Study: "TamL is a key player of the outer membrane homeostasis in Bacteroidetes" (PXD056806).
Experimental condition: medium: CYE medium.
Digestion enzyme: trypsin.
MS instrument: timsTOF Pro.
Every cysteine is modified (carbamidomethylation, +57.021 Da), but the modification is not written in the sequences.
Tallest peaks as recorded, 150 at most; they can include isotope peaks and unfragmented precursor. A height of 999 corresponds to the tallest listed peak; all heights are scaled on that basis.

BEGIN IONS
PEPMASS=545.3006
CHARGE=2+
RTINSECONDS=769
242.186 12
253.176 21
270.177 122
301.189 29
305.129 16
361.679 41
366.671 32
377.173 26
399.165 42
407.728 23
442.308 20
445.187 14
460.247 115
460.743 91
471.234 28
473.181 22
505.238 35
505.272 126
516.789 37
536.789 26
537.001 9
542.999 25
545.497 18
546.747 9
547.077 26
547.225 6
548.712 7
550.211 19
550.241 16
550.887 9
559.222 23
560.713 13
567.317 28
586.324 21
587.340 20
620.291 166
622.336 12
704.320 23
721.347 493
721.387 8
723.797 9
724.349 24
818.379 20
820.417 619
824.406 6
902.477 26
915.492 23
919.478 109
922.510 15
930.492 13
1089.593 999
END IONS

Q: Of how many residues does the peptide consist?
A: 10 amino acid residues.

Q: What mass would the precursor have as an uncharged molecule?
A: It comes to 1088.587 Da, via (m/z − 1.00728) × 2.

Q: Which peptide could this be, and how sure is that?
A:
- GLVVTDKSDR, 0.99

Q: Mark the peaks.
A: 242.186 = a3, 270.177 = b3, 377.173 = y3, 460.247 = y8^2, 505.272 = y4, 516.789 = y9^2, 536.789 = precursor-17^2, 567.317 = b6-18, 620.291 = y5, 704.320 = y6-17, 721.347 = y6, 820.417 = y7, 915.492 = b9, 919.478 = y8, 1089.593 = precursor

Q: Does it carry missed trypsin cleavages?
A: Count: 1. Location: after K7.